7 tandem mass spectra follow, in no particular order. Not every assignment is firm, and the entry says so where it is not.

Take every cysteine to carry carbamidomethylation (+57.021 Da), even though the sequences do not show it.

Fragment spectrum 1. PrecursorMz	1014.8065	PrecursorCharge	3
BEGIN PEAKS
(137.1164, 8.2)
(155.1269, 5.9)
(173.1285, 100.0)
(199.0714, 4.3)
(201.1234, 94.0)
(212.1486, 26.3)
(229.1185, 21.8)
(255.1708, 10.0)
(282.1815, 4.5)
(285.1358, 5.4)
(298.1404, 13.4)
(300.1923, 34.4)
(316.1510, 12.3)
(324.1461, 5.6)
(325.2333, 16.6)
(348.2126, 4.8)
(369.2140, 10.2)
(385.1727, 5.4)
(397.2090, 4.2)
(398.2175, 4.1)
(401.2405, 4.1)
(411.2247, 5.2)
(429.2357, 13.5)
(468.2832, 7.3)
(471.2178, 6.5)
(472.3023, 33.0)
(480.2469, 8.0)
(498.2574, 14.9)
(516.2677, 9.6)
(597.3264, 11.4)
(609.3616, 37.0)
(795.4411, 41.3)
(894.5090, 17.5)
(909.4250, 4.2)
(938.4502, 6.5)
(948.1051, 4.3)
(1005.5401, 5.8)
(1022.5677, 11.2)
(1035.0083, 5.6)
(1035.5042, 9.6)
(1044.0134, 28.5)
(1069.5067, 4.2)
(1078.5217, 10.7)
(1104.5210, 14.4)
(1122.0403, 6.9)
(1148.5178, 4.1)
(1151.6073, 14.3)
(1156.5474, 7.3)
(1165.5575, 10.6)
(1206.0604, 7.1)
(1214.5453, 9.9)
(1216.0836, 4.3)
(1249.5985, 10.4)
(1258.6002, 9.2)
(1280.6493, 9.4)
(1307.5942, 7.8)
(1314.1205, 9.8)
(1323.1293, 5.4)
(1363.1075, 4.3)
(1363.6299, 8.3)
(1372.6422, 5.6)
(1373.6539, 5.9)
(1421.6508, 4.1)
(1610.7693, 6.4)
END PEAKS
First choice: SLVESVSSS(ph)PNK(+8)ESNEEEQVWHFLGK(+8) 95%
Elemental formula: C116[13C]12H197N30[15N]4O49P | Stretches of unproven order: S1-L2, S7-S9, P10-E13, S14-E16
Ions assigned:
- a2, 173.1285
- b2, 201.1234
- y6, 795.4411
- y5, 609.3616
- b3, 300.1923
- y4, 472.3023
- y17++, 1044.0134
- y2, 212.1486
- internal VE, 229.1185
- y7, 894.5090
- y3, 325.2333
- b5-H2O, 498.2574
- y9, 1151.6073
- b4, 429.2357
- internal VES-H2O, 298.1404
- internal VES, 316.1510
- b6-H2O, 597.3264
- y8, 1022.5677
- y18-H3PO4++, 1078.5217
- y20-H3PO4++, 1165.5575
- y20++, 1214.5453
- b5, 516.2677
- y17-NH3++, 1035.5042
- y10, 1280.6493
- y22-H3PO4++, 1258.6002
- y23-H2O++ isotope, 1363.6299
- y1-H2O, 137.1164
- y22++, 1307.5942
- y19-H3PO4++, 1122.0403
- internal WHF, 471.2178
- y13, 1610.7693
- y1, 155.1269
- y8-NH3, 1005.5401
- internal WH, 324.1461
- y17-H2O++, 1035.0083
- internal HF, 285.1358
- y23-H3PO4++, 1323.1293
- b4-H2O, 411.2247
- internal PNK(+8), 348.2126
- b3-H2O, 282.1815
- y24+++, 948.1051
- y23-H2O++, 1363.1075
- a4, 401.2405
- y24++, 1421.6508
- internal HFL, 398.2175

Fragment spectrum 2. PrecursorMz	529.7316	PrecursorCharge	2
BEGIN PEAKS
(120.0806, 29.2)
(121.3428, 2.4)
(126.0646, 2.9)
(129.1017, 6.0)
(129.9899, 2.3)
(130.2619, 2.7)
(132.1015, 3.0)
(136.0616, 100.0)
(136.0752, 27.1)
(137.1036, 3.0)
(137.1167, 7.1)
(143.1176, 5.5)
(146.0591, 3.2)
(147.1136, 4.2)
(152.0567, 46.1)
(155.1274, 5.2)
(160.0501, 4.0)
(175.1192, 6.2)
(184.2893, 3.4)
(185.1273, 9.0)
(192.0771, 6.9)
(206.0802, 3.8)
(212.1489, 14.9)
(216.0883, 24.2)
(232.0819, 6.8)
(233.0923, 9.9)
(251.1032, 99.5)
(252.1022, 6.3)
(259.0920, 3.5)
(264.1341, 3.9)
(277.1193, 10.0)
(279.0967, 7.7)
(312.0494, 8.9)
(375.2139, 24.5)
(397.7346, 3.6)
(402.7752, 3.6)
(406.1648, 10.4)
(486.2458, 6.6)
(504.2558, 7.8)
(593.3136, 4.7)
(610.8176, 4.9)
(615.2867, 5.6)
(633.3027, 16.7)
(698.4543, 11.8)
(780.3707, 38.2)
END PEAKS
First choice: DYFEEYGK(+8) 99%
Elemental formula: C43[13C]6H63N7[15N]2O17 | Stretches of unproven order: D1-Y2
Ions assigned:
- a2, 251.1032
- y6, 780.3707
- imm(F), 120.0806
- imm(Y), 136.0752
- y3, 375.2139
- y5, 633.3027
- y2, 212.1489
- internal FEE, 406.1648
- internal FE, 277.1193
- y4, 504.2558
- b2, 279.0967
- y1-H2O, 137.1167
- y4-H2O, 486.2458
- a2 isotope, 252.1022
- y5-H2O, 615.2867
- y1, 155.1274
- internal EE, 259.0920

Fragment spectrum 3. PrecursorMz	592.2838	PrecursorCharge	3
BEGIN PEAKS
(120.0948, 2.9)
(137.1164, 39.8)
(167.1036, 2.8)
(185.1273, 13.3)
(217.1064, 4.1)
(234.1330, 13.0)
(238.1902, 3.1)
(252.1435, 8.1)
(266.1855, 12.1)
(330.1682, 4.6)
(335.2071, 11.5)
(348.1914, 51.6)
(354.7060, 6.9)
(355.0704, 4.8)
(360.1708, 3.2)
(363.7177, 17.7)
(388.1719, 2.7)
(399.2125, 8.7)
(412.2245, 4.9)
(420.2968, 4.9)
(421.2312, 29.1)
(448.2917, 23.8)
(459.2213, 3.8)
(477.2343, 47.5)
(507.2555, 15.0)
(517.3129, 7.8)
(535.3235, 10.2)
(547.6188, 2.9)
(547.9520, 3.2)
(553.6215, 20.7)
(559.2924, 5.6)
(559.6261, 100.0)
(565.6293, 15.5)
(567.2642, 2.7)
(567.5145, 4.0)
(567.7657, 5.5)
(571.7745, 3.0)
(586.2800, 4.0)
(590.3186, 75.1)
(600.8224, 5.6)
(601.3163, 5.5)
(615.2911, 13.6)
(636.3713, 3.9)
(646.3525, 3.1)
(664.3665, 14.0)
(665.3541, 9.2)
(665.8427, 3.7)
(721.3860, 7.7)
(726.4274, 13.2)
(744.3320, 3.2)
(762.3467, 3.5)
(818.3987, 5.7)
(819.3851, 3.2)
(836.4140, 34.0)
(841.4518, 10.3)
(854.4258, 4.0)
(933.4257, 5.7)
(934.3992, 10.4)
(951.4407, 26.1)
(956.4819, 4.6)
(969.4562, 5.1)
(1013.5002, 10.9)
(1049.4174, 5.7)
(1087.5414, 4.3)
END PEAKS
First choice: R(+10)VS(ph)ISEGDDK(+8)IEYR(+10) 98%
Elemental formula: C52[13C]18H116N11[15N]10O29P | Stretches of unproven order: R1-V2, S3-I4
Ions assigned:
- parent-H3PO4+++, 559.6261
- y4, 590.3186
- y2, 348.1914
- y3, 477.2343
- b8-H3PO4, 836.4140
- y6++, 421.2312
- b9-H3PO4, 951.4407
- b4-H3PO4, 448.2917
- y5++, 363.7177
- y8++, 507.2555
- b6-H3PO4, 664.3665
- y10++, 615.2911
- y1, 185.1273
- y5, 726.4274
- b2, 266.1855
- b3-H3PO4, 335.2071
- y8, 1013.5002
- b8, 934.3992
- y6, 841.4518
- b5-H3PO4, 535.3235
- internal DK(+8), 252.1435
- b7-H3PO4, 721.3860
- b9, 1049.4174
- b11-H3PO4++, 600.8224
- b11-H3PO4++ isotope, 601.3163
- y6-H2O++, 412.2245
- internal ISE, 330.1682
- y7, 956.4819
- parent-H2O+++, 586.2800
- y3-H2O, 459.2213
- b6, 762.3467
- b6-H2O, 744.3320
- a2, 238.1902
- y9++, 571.7745

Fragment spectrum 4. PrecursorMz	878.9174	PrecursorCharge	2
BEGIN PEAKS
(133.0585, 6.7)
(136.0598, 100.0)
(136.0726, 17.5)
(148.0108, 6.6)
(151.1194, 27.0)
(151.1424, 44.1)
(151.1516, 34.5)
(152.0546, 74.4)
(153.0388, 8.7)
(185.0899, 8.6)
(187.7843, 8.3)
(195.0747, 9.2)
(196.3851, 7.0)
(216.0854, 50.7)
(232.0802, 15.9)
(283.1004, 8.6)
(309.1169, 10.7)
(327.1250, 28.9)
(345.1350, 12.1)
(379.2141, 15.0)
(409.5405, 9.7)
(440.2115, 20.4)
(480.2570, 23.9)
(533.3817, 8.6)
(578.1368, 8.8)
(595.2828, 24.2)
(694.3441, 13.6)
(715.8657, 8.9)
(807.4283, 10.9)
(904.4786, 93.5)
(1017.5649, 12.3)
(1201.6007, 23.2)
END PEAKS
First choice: ETNLDS(ph)LPLVDTHSK(+8) 99%
Elemental formula: C65[13C]6H118N17[15N]2O30P | Stretches of unproven order: E1-N3, L4-S6, H13-K15
Ions assigned:
- y8, 904.4786
- b3-H2O, 327.1250
- y5, 595.2828
- y4, 480.2570
- y11-H3PO4, 1201.6007
- b4-H2O, 440.2115
- y3, 379.2141
- y6, 694.3441
- y9, 1017.5649
- b3, 345.1350
- y7, 807.4283

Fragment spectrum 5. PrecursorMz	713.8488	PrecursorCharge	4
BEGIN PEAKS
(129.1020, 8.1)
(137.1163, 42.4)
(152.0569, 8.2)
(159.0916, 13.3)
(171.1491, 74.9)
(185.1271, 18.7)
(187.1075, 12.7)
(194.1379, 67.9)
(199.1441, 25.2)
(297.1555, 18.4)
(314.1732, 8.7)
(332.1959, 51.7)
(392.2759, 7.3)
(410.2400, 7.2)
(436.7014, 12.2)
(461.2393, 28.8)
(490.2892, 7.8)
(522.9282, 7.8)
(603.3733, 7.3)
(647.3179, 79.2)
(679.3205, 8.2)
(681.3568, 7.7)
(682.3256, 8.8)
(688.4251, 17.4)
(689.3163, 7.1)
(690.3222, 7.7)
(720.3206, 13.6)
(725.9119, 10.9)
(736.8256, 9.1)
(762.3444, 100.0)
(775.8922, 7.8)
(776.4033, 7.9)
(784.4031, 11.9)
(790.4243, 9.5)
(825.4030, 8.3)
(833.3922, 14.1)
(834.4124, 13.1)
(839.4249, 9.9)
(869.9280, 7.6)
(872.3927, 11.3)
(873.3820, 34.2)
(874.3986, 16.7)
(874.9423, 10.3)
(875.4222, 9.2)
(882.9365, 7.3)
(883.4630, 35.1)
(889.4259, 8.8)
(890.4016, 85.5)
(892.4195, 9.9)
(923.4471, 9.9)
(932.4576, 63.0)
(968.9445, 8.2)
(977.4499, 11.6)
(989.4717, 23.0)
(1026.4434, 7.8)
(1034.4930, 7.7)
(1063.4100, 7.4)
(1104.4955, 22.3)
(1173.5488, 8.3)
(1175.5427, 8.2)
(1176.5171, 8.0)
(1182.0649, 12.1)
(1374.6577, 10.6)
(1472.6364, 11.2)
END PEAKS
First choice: VVGK(+8)PAQLGTQR(+10)S(ph)QEADVQDWEFR(+10) 80% / VVGK(+8)PAQLGT(ph)QR(+10)SQEADVQDWEFR(+10) 20%
Ions assigned, taking the likeliest candidate:
- y5, 762.3444
- y6, 890.4016
- y4, 647.3179
- a2, 171.1491
- internal GK(+8), 194.1379
- b17++, 932.4576
- y2, 332.1959
- b17-H3PO4++, 883.4630
- y6-NH3, 873.3820
- y3, 461.2393
- b2, 199.1441
- y7, 989.4717
- y8, 1104.4955
- y1, 185.1271
- internal PAQ, 297.1555
- b7, 688.4251
- y6-NH3 isotope, 874.3986
- imm(W), 159.0916
- y6-H2O++, 436.7014
- y20-H3PO4++, 1182.0649
- y16-H3PO4++, 977.4499
- y6-H2O, 872.3927
- b14-H3PO4++, 725.9119
- b16++, 874.9423
- b17-H2O++, 923.4471
- b15++, 839.4249
- y9, 1175.5427
- y16++, 1026.4434
- b4, 392.2759
- internal PAQL, 410.2400

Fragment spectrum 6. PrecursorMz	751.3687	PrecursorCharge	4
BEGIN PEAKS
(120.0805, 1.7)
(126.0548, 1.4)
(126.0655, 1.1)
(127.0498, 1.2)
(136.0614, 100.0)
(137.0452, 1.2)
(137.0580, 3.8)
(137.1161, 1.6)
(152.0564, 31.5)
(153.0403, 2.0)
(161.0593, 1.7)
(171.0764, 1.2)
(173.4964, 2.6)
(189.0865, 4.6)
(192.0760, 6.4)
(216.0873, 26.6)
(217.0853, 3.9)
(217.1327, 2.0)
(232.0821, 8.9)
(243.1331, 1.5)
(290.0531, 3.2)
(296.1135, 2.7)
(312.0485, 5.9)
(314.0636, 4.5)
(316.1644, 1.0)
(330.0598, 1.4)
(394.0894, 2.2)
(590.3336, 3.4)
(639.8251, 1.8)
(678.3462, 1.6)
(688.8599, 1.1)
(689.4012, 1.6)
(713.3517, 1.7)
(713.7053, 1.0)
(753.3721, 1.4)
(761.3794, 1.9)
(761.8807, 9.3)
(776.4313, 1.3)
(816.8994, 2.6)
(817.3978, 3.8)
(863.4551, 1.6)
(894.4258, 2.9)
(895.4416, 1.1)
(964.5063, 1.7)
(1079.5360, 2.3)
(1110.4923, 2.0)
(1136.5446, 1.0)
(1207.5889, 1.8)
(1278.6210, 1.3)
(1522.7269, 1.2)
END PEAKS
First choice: SEPVK(+8)EESSELEQPFAQDTSSVGPDR(+10)K(+8) 99%
Elemental formula: C107[13C]18H198N26[15N]8O50 | Stretches of unproven order: S1-E2, P3-E6, E7-S8, S9-E10, L11-Q13, G23-K27
Ions assigned:
- y14++, 761.8807
- a2, 189.0865
- b2, 217.0853
- y15-NH3++, 817.3978
- y5, 590.3336
- b8, 894.4258
- y15-H2O++, 816.8994
- y10, 1079.5360
- b10, 1110.4923
- y11, 1207.5889
- y12++, 639.8251
- imm(F), 120.0805
- y13++, 713.3517
- y9, 964.5063
- y8, 863.4551
- y6, 689.4012
- b6, 678.3462
- y1-H2O, 137.1161
- y14-NH3++, 753.3721
- y12, 1278.6210
- y7, 776.4313
- y14, 1522.7269
- b8 isotope, 895.4416
- internal PFA, 316.1644

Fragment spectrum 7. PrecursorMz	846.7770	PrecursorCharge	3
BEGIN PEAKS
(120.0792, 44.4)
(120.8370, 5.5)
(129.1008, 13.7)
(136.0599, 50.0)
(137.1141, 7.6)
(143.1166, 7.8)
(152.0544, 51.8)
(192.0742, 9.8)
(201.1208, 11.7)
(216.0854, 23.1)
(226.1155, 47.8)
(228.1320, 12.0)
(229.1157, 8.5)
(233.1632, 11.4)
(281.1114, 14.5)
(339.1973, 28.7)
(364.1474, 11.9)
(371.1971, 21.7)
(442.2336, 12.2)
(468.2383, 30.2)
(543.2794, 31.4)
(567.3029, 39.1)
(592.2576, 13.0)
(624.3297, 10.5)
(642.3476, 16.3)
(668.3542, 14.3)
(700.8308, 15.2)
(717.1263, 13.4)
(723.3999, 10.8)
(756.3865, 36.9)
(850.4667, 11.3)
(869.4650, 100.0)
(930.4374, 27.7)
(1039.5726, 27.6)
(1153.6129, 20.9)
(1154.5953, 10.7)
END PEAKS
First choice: not identified

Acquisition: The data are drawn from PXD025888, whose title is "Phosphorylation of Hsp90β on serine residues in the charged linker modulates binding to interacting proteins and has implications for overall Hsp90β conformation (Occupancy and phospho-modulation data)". The sample comes from Homo sapiens. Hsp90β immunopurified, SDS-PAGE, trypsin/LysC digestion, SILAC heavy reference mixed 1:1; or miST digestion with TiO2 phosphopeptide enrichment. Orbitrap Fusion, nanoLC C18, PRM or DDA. The mass spectrometer was Orbitrap Fusion.